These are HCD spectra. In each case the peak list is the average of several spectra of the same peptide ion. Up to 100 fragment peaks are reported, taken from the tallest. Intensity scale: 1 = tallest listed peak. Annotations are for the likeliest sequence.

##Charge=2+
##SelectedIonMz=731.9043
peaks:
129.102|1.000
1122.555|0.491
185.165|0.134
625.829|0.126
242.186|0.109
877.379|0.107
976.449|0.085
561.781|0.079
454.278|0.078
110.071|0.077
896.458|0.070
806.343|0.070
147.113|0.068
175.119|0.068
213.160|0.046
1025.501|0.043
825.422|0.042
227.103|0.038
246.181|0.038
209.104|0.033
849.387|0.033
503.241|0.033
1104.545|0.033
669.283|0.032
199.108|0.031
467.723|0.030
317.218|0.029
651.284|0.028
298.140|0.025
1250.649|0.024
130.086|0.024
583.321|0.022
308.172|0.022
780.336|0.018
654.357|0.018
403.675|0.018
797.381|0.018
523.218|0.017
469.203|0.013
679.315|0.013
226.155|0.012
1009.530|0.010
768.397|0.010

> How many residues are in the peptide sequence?
14 amino acid residues.

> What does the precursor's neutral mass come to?
1461.794 Da, found by subtracting 1.00728 from the m/z and multiplying the difference by 2.

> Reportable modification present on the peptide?
Negative.

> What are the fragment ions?
147.113 (y1); 246.181 (y2); 317.218 (y3); 454.278 (y4); 583.321 (y5); 654.357 (y6); 768.397 (y7); 825.422 (y8); 896.458 (y9); 1025.501 (y10); 1122.555 (y11); 561.781 (y11++); 1250.649 (y12); 625.829 (y12++); 213.160 (b2); 1009.530 (b10); 129.102 (y1-H2O); 130.086 (y1-NH3); 1104.545 (y11-H2O); 185.165 (a2); 199.108 (int(PE-CO)); 209.104 (int(HA)); 226.155 (int(KP)); 227.103 (int(PE)); 242.186 (int(LK)); 298.140 (int(PEA)); 308.172 (int(HAV)); 469.203 (int(PEAGN)); 110.071 (imm. H)

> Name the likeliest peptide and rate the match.
VLKPEAGNAEHAVK
P(correct): 99%

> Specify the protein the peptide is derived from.
Phosphoglucomutase (pgm, P36938), residues 28 to 41.

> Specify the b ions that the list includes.
b2 and b10.